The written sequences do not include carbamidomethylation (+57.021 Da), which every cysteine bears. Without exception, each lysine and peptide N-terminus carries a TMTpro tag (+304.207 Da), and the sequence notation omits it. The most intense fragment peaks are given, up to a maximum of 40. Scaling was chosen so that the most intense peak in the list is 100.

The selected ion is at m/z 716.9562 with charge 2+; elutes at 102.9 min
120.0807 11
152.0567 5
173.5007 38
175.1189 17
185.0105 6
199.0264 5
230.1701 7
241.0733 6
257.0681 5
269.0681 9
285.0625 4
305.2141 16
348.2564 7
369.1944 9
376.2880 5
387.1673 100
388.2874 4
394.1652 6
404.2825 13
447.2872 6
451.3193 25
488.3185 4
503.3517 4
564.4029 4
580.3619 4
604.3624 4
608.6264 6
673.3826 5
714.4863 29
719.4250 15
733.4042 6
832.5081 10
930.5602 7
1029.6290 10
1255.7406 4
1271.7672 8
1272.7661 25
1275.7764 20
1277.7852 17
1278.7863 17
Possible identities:
1. VVTDLISLIR, probability 99%
Modified residues: only the fixed ones
Precursor mass error: -0.5 ppm
Share of listed intensity explained: 26%
Cleavages seen: 6 of 9
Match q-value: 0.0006
Identified fragments: y1 at 175.1189 | tag ion at 305.2141 | a1 at 376.2880 | b1 at 404.2825 | y4 at 488.3185 | b2 at 503.3517 | y6 at 714.4863 | b4 at 719.4250 | b5 at 832.5081 | y8 at 930.5602 | y9 at 1029.6290

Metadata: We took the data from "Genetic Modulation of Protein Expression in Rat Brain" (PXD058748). Species of origin: Rattus norvegicus. The sample: material: whole brain. Protein digestion was performed with trypsin. Acquisition: HCD on Orbitrap Fusion.